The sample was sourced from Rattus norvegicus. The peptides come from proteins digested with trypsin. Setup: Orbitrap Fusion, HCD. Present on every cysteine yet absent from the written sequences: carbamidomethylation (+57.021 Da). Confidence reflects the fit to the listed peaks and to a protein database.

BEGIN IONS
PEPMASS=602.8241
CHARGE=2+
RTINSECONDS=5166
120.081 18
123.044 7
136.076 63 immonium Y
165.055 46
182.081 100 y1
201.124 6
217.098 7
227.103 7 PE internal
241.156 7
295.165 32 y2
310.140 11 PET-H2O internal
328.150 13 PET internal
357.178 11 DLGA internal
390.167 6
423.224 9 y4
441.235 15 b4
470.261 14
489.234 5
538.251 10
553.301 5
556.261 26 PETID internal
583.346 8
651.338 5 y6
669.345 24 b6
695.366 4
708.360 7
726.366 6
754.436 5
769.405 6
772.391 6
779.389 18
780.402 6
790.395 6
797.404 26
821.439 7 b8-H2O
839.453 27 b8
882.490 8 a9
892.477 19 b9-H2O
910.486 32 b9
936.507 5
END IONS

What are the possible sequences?
#1 LPETIDLGALY (confidence 0.99)

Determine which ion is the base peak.
For m/z 182.081, the assignment is y1: the last residue (Y), charge 1+.